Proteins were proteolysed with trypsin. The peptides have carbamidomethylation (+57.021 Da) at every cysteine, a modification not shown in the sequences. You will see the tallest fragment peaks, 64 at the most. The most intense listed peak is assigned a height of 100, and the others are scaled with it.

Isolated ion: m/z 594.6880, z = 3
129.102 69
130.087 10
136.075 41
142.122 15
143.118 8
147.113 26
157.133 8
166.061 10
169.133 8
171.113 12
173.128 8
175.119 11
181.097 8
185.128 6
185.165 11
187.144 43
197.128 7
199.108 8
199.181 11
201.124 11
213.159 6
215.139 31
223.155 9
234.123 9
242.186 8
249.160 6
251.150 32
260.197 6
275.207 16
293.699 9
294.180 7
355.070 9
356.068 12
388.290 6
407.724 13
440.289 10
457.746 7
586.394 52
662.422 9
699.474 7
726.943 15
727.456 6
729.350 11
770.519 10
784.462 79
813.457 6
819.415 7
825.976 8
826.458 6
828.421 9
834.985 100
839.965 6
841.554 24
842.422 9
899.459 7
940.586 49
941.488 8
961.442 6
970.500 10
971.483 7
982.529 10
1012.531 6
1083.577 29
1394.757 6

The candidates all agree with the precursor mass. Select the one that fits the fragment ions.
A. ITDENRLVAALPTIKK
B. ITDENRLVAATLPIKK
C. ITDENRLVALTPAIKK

Option: A; peptide: ITDENRLVAALPTIKK. Matched ions (b and y): 19 for A, 17 for B and 15 for C.

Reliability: 99%
Fragment ions:
129.102  y1-H2O
130.087  y1-NH3
143.118  internal-VA-CO
147.113  y1
157.133  internal-AL-CO
171.113  internal-VA
181.097  internal-PT-H2O
185.128  internal-AL
185.165  internal-LV-CO
187.144  a2
197.128  b2-H2O
199.108  internal-PT
213.159  internal-LV
215.139  b2
242.186  internal-IK
275.207  y2
293.699  y5^2
388.290  y3
586.394  y5
662.422  y12^2
699.474  y6
726.943  y13^2
729.350  b6
770.519  y7
784.462  y14^2
825.976  y15-H2O^2
826.458  y15-NH3^2
834.985  y15^2
841.554  y8
842.422  b7
941.488  b8
1012.531  b9
1083.577  b10
1394.757  b13